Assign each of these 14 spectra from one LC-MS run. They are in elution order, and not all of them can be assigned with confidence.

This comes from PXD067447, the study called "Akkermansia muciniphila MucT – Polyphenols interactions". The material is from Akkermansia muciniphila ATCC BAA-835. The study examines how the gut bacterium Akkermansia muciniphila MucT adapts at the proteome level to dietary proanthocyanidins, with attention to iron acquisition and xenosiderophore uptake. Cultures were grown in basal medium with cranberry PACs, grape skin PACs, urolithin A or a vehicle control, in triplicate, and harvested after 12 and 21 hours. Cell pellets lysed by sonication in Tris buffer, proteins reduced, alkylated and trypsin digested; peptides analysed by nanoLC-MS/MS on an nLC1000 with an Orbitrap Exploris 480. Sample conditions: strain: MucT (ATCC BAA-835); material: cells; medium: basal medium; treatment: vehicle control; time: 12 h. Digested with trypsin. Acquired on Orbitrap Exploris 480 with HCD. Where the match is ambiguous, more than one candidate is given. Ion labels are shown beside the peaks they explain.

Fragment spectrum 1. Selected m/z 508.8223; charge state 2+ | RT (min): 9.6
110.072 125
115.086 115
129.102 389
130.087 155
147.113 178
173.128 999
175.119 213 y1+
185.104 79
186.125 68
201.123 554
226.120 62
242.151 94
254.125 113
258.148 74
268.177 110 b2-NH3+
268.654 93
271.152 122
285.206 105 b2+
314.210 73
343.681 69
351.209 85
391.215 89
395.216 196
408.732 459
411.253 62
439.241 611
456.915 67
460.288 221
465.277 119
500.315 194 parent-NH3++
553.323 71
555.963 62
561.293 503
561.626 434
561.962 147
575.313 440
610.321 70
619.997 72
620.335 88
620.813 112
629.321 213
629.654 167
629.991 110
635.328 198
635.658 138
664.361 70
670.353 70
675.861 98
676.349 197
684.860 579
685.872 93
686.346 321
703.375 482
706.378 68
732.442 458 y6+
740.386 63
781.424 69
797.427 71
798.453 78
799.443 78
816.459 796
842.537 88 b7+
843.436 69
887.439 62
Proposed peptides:
- KRPIYIAR, 80%
Likely interfering peptide: SLLQDGKQK, 2+, precursor 508.79. Ions: y1+ 147.113, b2+ 201.123, y4+ 460.288, y5+ 575.313, y6+ 703.375, y7+ 816.459

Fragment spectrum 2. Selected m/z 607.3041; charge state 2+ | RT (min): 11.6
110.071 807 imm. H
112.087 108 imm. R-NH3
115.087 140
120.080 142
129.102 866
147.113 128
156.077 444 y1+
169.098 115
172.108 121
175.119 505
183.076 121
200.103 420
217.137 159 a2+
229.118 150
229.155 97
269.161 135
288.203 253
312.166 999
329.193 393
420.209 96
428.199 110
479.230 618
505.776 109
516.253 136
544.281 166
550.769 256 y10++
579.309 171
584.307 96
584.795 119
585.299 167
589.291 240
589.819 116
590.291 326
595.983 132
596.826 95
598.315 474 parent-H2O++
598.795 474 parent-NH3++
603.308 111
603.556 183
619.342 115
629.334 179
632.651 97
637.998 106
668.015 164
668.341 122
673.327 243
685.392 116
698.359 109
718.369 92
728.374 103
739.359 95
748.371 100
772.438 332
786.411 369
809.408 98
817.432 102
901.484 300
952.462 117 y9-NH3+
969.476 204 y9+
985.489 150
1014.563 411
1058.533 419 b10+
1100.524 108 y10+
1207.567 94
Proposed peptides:
- IMGSRQLTGNH, 75%

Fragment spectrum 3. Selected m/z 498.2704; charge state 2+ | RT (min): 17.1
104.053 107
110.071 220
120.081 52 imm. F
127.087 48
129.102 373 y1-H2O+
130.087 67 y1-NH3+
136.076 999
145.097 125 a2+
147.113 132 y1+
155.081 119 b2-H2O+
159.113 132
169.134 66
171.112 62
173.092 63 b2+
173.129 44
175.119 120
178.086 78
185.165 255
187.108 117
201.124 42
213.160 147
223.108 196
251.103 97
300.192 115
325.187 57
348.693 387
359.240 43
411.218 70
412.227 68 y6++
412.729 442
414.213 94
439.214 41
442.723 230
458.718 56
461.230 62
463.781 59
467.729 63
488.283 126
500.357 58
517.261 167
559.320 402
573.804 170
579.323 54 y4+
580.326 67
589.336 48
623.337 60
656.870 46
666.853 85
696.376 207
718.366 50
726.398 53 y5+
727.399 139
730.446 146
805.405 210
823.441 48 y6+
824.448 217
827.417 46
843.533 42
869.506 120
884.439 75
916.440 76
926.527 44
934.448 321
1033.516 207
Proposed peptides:
- TAPFFREK, 90%

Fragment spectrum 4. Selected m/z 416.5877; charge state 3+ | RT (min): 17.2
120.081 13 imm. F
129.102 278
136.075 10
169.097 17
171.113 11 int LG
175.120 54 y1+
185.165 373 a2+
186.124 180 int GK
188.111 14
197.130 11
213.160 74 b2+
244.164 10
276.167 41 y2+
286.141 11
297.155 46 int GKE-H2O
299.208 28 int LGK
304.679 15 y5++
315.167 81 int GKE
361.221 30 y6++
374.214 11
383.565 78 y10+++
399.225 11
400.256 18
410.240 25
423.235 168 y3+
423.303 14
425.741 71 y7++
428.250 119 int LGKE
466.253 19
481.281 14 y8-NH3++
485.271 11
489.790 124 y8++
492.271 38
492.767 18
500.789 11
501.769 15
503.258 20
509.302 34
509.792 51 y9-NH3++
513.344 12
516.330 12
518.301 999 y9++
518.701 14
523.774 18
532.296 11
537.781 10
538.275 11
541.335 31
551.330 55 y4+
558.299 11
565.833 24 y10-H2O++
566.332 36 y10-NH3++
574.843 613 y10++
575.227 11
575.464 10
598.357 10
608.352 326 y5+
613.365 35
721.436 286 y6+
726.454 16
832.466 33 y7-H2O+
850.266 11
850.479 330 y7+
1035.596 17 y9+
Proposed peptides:
- VLGKELGKFTR, 99%

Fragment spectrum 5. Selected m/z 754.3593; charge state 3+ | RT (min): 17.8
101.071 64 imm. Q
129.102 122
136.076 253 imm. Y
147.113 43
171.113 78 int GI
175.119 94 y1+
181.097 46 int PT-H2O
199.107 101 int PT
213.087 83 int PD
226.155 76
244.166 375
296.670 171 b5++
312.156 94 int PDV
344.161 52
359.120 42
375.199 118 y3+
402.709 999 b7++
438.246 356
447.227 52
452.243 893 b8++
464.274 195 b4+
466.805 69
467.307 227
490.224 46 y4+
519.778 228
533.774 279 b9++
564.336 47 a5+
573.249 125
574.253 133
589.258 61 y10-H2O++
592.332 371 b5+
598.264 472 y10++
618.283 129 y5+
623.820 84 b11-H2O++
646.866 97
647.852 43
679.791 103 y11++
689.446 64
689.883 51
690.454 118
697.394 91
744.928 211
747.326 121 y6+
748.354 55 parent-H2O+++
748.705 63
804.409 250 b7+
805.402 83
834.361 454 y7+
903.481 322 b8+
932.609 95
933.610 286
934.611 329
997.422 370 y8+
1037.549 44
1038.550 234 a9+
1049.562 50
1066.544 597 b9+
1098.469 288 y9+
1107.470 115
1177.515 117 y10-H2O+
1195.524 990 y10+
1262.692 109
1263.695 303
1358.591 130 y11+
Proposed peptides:
- RGIHQPDVYPTYSEQDAER, 99%

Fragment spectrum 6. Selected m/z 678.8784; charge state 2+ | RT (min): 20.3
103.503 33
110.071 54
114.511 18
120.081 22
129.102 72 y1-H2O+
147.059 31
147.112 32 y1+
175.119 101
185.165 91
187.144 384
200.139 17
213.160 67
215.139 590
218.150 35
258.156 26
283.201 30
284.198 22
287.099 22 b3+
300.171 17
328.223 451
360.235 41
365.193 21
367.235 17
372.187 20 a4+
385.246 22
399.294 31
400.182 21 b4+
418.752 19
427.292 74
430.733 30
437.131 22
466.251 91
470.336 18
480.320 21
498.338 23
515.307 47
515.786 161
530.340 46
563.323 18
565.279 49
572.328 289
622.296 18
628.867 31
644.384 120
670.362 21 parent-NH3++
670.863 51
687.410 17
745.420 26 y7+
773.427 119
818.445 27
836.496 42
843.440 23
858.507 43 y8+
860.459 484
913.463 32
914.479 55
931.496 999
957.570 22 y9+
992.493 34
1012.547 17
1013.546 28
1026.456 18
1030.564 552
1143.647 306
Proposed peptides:
- GDNLVIIADGKNK, 90%

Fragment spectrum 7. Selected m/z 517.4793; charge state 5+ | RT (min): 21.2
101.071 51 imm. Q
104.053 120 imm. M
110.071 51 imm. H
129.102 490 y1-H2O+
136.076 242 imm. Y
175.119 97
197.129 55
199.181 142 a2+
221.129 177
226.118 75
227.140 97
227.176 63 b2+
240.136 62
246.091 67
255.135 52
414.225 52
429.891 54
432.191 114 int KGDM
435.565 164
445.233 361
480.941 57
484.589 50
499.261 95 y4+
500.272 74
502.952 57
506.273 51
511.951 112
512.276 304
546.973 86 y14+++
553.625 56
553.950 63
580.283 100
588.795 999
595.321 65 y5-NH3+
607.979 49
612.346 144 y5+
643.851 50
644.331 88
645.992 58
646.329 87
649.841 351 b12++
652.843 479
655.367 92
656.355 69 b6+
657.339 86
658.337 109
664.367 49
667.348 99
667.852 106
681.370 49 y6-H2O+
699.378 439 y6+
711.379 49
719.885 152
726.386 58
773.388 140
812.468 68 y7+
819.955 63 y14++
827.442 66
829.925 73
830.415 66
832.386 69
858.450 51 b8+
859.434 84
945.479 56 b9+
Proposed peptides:
- ILEKGDMASPQKPVYNISLNHTK, 70%
- ILEKGDMASPQKPVYNLSLNHTK, 20%
The sequence fits with Ile and with Leu.

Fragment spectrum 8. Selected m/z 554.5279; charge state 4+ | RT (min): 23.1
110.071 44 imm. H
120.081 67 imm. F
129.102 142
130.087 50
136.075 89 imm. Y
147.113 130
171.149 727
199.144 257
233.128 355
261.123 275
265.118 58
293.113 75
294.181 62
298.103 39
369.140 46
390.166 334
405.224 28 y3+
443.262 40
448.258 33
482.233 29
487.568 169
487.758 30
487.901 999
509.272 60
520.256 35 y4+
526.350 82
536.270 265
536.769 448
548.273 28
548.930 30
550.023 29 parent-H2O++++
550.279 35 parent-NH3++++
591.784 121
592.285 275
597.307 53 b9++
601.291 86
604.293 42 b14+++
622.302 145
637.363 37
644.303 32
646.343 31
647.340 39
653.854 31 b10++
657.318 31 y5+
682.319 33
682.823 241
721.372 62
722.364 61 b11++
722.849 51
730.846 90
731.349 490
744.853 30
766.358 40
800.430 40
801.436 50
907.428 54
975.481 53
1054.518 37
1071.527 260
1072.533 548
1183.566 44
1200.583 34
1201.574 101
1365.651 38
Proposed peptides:
- YRRFAIEQEIHDHDMVR, 90%

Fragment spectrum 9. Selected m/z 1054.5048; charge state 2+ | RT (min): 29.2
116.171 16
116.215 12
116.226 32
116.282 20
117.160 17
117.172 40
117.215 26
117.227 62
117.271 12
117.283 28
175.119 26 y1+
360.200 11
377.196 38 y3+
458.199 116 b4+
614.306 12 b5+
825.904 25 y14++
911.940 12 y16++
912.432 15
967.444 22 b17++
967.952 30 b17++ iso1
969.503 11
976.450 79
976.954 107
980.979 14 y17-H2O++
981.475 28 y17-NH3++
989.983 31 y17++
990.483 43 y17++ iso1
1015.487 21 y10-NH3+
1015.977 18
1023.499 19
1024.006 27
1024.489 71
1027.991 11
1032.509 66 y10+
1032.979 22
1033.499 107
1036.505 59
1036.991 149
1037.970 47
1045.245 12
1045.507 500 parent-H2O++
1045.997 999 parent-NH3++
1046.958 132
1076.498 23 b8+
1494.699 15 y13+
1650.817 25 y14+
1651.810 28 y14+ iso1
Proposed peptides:
- ERGDRWFEPTAGSLEAMR, 90%

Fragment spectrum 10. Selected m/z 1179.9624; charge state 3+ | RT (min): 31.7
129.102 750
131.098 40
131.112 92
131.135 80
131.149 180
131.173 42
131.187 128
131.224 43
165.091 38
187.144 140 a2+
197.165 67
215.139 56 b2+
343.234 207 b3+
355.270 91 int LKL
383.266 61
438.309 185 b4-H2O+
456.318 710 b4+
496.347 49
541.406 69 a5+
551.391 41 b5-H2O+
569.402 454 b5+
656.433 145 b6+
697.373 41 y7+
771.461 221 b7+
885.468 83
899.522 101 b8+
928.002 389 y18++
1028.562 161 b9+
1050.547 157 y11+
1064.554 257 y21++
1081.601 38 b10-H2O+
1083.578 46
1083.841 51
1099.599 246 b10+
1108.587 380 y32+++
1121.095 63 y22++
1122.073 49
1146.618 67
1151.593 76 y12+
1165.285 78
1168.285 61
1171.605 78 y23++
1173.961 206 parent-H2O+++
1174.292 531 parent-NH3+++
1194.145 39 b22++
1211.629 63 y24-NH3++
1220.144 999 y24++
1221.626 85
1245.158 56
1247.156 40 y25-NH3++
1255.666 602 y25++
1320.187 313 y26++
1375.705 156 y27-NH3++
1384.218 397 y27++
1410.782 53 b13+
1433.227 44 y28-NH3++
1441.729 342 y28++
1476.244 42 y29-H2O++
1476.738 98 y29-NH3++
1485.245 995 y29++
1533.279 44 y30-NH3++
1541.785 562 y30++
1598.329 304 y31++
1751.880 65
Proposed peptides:
- TLKLLSDQEAPTLGTDAYRLTVTPQGAHLASGGR, 90%

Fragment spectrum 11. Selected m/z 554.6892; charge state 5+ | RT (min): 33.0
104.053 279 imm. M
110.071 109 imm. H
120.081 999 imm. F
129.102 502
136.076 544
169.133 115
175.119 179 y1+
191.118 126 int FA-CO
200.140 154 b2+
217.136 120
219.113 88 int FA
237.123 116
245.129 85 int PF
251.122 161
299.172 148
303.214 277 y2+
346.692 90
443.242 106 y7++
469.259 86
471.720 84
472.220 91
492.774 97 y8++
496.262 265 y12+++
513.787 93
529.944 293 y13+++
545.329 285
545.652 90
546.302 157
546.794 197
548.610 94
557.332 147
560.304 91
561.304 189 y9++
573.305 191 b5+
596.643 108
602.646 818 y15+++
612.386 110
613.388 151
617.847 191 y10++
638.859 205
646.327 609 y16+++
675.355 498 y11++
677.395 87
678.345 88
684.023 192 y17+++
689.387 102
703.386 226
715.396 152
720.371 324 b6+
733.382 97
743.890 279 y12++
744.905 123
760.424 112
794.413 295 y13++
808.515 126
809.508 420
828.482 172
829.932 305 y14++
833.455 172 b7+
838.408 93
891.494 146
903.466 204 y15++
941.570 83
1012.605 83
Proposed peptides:
- AKEPFFLMFATHDIHVPRCPEKR, 99%

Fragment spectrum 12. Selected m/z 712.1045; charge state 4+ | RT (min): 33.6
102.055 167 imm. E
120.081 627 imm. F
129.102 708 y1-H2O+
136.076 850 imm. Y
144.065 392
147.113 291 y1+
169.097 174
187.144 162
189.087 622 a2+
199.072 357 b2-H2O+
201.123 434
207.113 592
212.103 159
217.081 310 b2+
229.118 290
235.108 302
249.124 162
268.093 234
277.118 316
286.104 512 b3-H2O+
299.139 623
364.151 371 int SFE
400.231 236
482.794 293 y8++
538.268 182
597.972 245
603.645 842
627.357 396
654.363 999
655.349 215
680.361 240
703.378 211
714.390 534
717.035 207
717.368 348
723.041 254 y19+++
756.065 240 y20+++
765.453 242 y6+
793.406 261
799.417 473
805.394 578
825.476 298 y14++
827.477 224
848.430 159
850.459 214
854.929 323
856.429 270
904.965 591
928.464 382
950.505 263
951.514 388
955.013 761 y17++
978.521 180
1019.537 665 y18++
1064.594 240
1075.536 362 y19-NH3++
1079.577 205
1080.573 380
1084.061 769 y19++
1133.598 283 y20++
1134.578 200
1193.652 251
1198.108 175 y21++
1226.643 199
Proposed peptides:
- DTSFEVEEGSDFRIPGDAKQIYTLK, 90%

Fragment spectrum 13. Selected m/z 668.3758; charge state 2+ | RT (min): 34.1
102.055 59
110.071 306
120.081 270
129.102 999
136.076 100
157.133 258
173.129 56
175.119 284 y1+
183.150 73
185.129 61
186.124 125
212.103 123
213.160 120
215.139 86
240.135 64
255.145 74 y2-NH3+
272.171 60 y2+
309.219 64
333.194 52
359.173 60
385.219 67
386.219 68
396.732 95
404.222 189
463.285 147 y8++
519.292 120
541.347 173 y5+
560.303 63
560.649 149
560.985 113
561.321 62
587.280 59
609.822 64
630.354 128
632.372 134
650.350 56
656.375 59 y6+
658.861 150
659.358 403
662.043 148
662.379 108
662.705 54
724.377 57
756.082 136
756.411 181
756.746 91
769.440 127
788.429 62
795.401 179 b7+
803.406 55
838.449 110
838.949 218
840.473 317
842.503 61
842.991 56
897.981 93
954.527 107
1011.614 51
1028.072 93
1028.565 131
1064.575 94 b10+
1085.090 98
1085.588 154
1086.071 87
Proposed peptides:
- [-17.0265]-QAIDRLDGLVPR, 90%

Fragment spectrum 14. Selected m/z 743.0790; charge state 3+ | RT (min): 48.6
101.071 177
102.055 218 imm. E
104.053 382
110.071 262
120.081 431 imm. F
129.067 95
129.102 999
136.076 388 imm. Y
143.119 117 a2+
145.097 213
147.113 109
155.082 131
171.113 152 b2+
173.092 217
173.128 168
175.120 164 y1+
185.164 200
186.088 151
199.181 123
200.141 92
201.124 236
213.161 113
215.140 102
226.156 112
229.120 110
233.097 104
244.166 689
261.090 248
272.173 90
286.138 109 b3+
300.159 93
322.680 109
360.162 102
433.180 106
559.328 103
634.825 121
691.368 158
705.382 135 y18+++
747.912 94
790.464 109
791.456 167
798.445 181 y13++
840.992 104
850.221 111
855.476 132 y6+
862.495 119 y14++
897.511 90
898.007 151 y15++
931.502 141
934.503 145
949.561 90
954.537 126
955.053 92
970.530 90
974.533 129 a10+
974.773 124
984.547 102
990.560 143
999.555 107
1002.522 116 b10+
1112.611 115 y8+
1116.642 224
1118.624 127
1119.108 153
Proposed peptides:
- LGDFAKGAELLEKFLKEYR, 99%